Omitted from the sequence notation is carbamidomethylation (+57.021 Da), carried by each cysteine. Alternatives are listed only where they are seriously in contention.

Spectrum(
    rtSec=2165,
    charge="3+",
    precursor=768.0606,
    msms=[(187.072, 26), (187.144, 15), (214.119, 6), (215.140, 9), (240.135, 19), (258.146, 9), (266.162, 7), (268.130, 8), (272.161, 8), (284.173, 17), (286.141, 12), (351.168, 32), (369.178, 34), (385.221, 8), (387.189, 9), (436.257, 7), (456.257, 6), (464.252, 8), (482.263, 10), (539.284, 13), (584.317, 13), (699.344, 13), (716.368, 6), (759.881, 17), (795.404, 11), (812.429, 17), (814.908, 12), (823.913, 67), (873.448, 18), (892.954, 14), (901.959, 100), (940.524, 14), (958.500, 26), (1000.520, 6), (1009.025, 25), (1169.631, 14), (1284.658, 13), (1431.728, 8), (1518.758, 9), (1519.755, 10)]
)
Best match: EGVTLGVGASFDTQKLDQATHK [very strong]
Matched intensity: 90%
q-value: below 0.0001
Taxon: Chaetomium thermophilum
Order not shown by the fragments: E1-G2, T13-Q14, H21-K22
Matched peaks: y2 at 284.173 | y3 at 385.221 | y4 at 456.257 | y5 at 584.317 | y6 at 699.344 | y7 at 812.429 | y8 at 940.524 | y10 at 1169.631 | y11 at 1284.658 | y12 at 1431.728 | y12²⁺ at 716.368 | y13 at 1518.758 | y13²⁺ at 759.881 | y14²⁺ at 795.404 | y15²⁺ at 823.913 | y16²⁺ at 873.448 | y17²⁺ at 901.959 | y18²⁺ at 958.500 | y19²⁺ at 1009.025 | b2 at 187.072 | b3 at 286.141 | b4 at 387.189 | y2-H2O at 266.162 | y15-H2O²⁺ at 814.908 | y17-H2O²⁺ at 892.954 | b3-H2O at 268.130 | b4-H2O at 369.178 | b5-H2O at 482.263 | b6-H2O at 539.284 | b11-H2O at 1000.520 | a3 at 258.146 | int(TL-CO) at 187.144 | int(GVG) at 214.119 | int(TL) at 215.140 | int(TLG) at 272.161 | y13 13C at 1519.755

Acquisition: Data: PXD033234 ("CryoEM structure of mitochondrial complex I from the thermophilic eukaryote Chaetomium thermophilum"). The origin of the sample is Thermochaetoides thermophila. Proteins were proteolysed with trypsin. MS/MS on Orbitrap Fusion Lumos, fragmentation by HCD.